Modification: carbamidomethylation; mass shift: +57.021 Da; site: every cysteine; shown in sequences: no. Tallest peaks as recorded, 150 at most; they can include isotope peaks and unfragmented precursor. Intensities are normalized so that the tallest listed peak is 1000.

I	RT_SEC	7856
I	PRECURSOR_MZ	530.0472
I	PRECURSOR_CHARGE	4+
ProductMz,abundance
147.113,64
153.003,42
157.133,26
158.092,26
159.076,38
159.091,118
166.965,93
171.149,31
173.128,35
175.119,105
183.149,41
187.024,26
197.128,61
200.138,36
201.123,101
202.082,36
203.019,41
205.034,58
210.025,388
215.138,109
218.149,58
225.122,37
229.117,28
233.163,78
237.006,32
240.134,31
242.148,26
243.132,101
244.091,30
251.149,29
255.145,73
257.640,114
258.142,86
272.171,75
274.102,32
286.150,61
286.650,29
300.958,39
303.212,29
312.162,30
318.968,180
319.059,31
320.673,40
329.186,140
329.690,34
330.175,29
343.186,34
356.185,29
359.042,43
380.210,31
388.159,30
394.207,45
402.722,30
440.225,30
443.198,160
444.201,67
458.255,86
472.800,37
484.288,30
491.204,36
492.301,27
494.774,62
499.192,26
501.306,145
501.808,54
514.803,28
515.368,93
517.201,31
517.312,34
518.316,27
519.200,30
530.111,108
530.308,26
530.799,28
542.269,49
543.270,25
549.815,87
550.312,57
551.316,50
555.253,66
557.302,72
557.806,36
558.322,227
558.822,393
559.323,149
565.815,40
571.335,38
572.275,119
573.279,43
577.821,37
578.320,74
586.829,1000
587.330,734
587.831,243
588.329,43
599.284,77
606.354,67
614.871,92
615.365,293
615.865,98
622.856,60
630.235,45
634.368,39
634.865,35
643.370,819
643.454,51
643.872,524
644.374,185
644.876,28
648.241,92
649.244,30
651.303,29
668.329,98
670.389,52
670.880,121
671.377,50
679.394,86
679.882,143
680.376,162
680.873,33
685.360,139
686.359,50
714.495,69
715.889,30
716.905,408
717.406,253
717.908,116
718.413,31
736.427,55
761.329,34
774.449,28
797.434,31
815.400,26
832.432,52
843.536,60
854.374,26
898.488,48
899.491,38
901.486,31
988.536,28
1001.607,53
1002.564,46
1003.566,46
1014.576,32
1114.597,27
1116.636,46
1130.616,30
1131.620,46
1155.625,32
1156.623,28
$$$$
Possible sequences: {"SNKQNLFLGSLTSRLWPR": 0.99}
Molecular formula: C95H153N29O26
Theoretical neutral mass: 2116.1542 Da
Mass error: +2.6 ppm
Bond coverage: 12 of 17
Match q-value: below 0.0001
Source protein: Mitochondrial import inner membrane translocase subunit TIM50 (TIMM50, Q3ZCQ8)
Protein positions: 332-349
Organism: Homo sapiens
Observed mass: 2116.160 Da
Residues whose order the peaks leave open: S1-N2, Q4-N5, L11-R14
Ion assignments: 158.092 [y1-17], 159.091 [immonium W], 173.128 [int(SL-28)], 175.119 [y1], 197.128 [int(LT-18)], 201.123 [int(SL)], 202.082 [b2], 215.138 [int(LT)], 255.145 [y2-17], 272.171 [y2], 312.162 [b3-18], 330.175 [b3], 343.186 [b6^2+], 440.225 [b4-18], 458.255 [y3], 484.288 [int(KQNL)], 514.803 [y8^2+], 555.253 [b5-17], 558.322 [y9^2+], 571.335 [y4], 572.275 [b5], 573.279 [b5 iso1], 577.821 [y10-18^2+], 578.320 [y10-17^2+], 586.829 [y10^2+], 587.330 [y10^2+ iso1], 587.831 [y10^2+ iso2], 588.329 [y10^2+ iso3], 634.368 [y11-18^2+], 634.865 [y11-18^2+ iso1], 643.370 [y11^2+], 643.872 [y11^2+ iso1], 644.374 [y11^2+ iso2], 644.876 [y11^2+ iso3], 668.329 [b6-17], 685.360 [b6], 686.359 [b6 iso1], 716.905 [y12^2+], 717.406 [y12^2+ iso1], 717.908 [y12^2+ iso2], 718.413 [y12^2+ iso3], 797.434 [y6-17], 815.400 [b7-17], 832.432 [b7], 898.488 [y7-17], 899.491 [y7-17 iso1], 1155.625 [y10-17], 1156.623 [y10-17 iso1]
Likely co-fragmented peptide: MSGGWELELNGTEAKLVRK (4+, m/z 530.28): 147.113 [y1], 303.212 [y2], 515.368 [y4], 519.200 [b5], 648.241 [b6], 714.495 [y6], 761.329 [b7], 843.536 [y7], 1001.607 [y9]

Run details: Species in the dataset: Homo sapiens and Mus musculus. The sample was digested using trypsin. The experiment used Q Exactive as its mass spectrometer.